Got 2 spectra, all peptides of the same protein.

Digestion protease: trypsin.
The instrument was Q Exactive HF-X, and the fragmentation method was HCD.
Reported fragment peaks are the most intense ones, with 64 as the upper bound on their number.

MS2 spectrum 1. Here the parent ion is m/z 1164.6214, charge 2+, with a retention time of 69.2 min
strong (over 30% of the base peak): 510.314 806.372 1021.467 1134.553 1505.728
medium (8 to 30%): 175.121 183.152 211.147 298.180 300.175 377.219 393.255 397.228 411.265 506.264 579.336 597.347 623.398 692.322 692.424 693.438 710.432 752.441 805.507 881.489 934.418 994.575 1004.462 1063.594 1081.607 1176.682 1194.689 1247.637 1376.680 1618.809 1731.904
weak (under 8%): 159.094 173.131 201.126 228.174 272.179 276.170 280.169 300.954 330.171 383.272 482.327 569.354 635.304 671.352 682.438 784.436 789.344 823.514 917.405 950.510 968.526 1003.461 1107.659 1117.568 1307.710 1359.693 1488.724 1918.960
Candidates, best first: {"SLPIWLIEELISQNGEETTR": "confident, 99%"}
Fragment assignments:
* 159.094 = immonium W
* 173.131 = a_2
* 175.121 = y_1
* 183.152 = int. LP-CO
* 201.126 = b_2
* 211.147 = int. LP
* 272.179 = int. IW-CO
* 276.170 = y_2
* 280.169 = b_3-H2O
* 298.180 = b_3
* 300.175 = int. IW
* 377.219 = y_3
* 383.272 = a_4
* 393.255 = b_4-H2O
* 397.228 = int. PIW
* 411.265 = b_4
* 506.264 = y_4
* 510.314 = int. LPIW
* 569.354 = a_5
* 579.336 = b_5-H2O
* 597.347 = b_5
* 623.398 = int. PIWLI
* 635.304 = y_5
* 682.438 = a_6
* 692.424 = b_6-H2O
* 710.432 = b_6
* 752.441 = int. PIWLIE
* 789.344 = y_7-NH3
* 805.507 = b_7-H2O
* 806.372 = y_7
* 823.514 = b_7
* 917.405 = y_8-NH3
* 1003.461 = y_9-H2O
* 1021.467 = y_9
* 1063.594 = b_9-H2O
* 1081.607 = b_9
* 1134.553 = y_10
* 1176.682 = b_10-H2O
* 1194.689 = b_10
* 1247.637 = y_11
* 1376.680 = y_12
* 1505.728 = y_13
* 1618.809 = y_14
* 1731.904 = y_15

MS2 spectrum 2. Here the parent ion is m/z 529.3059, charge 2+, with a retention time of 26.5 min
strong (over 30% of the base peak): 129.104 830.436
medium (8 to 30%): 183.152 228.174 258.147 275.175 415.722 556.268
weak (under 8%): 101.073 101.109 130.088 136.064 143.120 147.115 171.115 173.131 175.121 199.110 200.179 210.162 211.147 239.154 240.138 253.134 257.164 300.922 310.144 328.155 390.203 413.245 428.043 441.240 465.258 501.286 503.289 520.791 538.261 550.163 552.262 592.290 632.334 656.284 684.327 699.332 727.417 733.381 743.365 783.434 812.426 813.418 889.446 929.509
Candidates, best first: {"KVPTEIDQK": "confident, 99%"}
Fragment assignments:
* 101.073 = immonium Q
* 101.109 = a_1
* 129.104 = y_1-H2O
* 130.088 = y_1-NH3
* 147.115 = y_1
* 171.115 = int. PT-CO
* 199.110 = int. PT
* 200.179 = a_2
* 210.162 = b_2-H2O
* 211.147 = b_2-NH3
* 228.174 = b_2
* 257.164 = y_2-H2O
* 258.147 = y_2-NH3
* 275.175 = y_2
* 310.144 = int. PTE-H2O
* 328.155 = int. PTE
* 390.203 = y_3
* 415.722 = y_7^2
* 441.240 = int. PTEI
* 465.258 = y_8^2
* 503.289 = y_4
* 520.791 = prec-NH3^2
* 556.268 = int. PTEID
* 632.334 = y_5
* 684.327 = int. PTEIDQ
* 733.381 = y_6
* 783.434 = b_7
* 812.426 = y_7-H2O
* 830.436 = y_7
* 929.509 = y_8

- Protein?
  16S rRNA (cytosine(967)-C(5))-methyltransferase (rsmB, A0AB35FYH1, Leuconostoc gelidum).

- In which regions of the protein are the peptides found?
  SLPIWLIEELISQNGEETTR (152-171), KVPTEIDQK (318-326).

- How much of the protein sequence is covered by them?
  Coverage = 29/453 residues = 6%.